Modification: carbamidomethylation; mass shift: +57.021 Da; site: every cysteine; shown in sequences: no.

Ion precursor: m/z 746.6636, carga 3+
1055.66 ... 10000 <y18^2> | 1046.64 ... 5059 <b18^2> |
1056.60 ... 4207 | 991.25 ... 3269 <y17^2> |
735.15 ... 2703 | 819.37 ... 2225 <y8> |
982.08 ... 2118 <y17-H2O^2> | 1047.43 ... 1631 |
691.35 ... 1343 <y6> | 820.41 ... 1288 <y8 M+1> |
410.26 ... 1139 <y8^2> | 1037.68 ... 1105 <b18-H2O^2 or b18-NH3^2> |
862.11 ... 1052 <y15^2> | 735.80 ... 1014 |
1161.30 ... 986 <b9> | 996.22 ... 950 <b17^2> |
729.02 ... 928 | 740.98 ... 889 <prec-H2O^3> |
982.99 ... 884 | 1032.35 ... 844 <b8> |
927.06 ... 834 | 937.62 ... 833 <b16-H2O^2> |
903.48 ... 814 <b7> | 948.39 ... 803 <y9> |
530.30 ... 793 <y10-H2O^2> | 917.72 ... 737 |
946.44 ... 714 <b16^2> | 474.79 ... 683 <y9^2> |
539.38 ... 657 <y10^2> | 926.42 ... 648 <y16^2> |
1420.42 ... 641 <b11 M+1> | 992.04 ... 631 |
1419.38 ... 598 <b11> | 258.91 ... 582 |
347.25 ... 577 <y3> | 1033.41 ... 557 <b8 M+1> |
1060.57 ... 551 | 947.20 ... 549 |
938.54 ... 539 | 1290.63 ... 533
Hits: {"KEEEEEEEEEEGASKEVTK": "confident"}
Calculated monoisotopic mass: 2236.9707 Da
Cleavages seen: 13 of 18
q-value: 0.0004
Measured neutral mass: 2236.969 Da
Order not fixed by the main ion series: G12-A13, S14-E16

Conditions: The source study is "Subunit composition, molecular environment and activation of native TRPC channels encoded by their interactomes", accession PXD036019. The study covers Mus musculus and Rattus norvegicus. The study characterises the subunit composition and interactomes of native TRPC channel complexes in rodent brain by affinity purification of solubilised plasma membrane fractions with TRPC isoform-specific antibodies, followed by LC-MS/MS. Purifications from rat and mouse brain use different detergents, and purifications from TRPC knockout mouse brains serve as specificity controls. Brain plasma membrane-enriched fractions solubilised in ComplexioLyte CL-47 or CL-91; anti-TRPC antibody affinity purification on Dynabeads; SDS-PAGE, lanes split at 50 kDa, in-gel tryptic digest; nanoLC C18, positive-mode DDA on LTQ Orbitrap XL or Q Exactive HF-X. Experimental condition: material: brain plasma membrane-enriched fraction; extract: solubilised in ComplexioLyte CL-91. Peptides were produced with trypsin as the protease. Tandem mass spectra were obtained by CID. Fragment masses are of low resolution, good to about 0.5 m/z.